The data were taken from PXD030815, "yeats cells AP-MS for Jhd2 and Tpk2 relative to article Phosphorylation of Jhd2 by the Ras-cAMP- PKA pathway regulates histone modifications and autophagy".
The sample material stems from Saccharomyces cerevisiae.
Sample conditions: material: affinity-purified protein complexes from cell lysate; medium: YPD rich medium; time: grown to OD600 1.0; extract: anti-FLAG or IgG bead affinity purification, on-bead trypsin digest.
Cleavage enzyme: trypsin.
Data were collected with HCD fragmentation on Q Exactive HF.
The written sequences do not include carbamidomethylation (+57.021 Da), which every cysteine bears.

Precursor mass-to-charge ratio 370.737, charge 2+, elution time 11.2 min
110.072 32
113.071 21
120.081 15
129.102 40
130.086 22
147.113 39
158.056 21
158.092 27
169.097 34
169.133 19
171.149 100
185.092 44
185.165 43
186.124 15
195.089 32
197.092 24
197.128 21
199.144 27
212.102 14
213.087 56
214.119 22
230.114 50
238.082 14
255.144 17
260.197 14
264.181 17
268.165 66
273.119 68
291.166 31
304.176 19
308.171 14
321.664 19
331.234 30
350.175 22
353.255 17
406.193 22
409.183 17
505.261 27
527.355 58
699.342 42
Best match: VNPVAIK, high
Mods: none | Calculated monoisotopic mass: 739.4592 Da | Protein's organism: Saccharomyces cerevisiae | Observed mass: 739.459 Da | Peptide ends: one end was not made by the enzyme | Residues whose order the peaks leave open: V1-N2, P3-V4
Interpreted peaks: 527.355 [y5] | 129.102 [y1-H2O] | 147.113 [y1] | 331.234 [y3] | 197.092 [b2-NH3] | 130.086 [y1-NH3] | 214.119 [b2] | 264.181 [y5²⁺] | 186.124 [a2] | 260.197 [y2]